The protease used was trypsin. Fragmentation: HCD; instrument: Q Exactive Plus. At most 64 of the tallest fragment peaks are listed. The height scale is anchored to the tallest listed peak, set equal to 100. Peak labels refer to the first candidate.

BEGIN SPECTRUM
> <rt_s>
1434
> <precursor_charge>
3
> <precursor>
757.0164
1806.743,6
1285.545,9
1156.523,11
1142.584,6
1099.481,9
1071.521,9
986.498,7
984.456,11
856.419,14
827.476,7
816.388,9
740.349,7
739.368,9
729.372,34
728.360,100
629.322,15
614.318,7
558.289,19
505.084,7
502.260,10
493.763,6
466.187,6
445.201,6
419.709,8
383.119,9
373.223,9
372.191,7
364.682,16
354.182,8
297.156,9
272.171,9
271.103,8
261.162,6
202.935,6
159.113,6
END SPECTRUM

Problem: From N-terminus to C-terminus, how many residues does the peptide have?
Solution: 21 residues long.

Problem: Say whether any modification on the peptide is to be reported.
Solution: Yes. Modification entry: a diglycine remnant of ubiquitin on K6.

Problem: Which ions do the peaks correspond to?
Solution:
272.171  y2 +PR
373.223  y3 +T
502.260  y4 +E
728.360  y6 +PE
364.682  y6^2
856.419  y7 +Q
1099.481  y10 +DGA
1156.523  y11 +G
372.191  b4
816.388  b7 +SK[+114.0429]D
984.456  b9 +PA
1285.545  b12 +EGD
419.709  y7-18^2
297.156  b3-18
354.182  b4-18
159.113  a2
445.201  int. SK[+114.0429]D

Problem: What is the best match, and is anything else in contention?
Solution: {"VSQGSK[+114.0429]DPAEGDGAQPEETPR": "99%"}